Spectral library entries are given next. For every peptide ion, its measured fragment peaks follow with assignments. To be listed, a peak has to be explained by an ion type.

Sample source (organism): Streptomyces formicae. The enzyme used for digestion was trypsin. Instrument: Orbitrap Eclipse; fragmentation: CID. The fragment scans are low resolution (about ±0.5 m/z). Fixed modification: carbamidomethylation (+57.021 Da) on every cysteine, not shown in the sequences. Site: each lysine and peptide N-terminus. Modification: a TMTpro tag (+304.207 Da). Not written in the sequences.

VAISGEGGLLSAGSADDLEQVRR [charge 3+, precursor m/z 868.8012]
400.72; 687 y6^2
404.30; 237 b1
458.75; 232 y7^2
475.31; 165 b2
541.32; 85 y4-17
588.42; 275 b3
675.42; 164 b4
800.46; 121 y6
833.50; 164 a6
915.51; 121 y7
975.54; 288 b8
1066.00; 336 y21^2
1088.67; 179 b9
1089.74; 98 b9 13C
1101.02; 313 y22^2
1101.57; 1000 y9
1171.60; 86 y10-17
1188.59; 272 y10
1201.72; 173 b10
1202.76; 130 b10 13C
1215.67; 186 b22^2
1228.61; 90 y11-17
1386.73; 130 y13-17
1387.68; 86 y13-17 13C
1689.92; 299 b16
1690.94; 310 b16 13C
1804.91; 260 b17
1805.99; 289 b17 13C
Est. probability: 99%

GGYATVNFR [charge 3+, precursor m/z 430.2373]
175.11; 22 y1
327.18; 68 b4^2
354.16; 41 y6^2
377.67; 89 b5^2
418.35; 337 b6-18^2
424.33; 1000 precursor-18^3
436.18; 143 y3
437.18; 26 y3 13C
518.26; 40 y4-17
535.25; 60 y4
536.13; 12 y4 13C
582.29; 75 b3
583.37; 14 b3 13C
636.36; 70 y5
637.37; 17 y5 13C
653.36; 55 b4
654.27; 12 b4 13C
689.33; 24 y6-18
Est. probability: 99%

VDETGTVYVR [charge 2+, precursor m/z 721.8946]
404.35; 298 b1
519.30; 692 b2
648.34; 406 b3
712.97; 1000 precursor-18^2
795.39; 326 y7
924.44; 874 y8
925.43; 182 y8 13C
1006.47; 229 b7
1039.53; 480 y9
1040.58; 206 y9 13C
1169.60; 219 b8
1268.66; 325 b9
1269.53; 146 b9 13C
Est. probability: 99%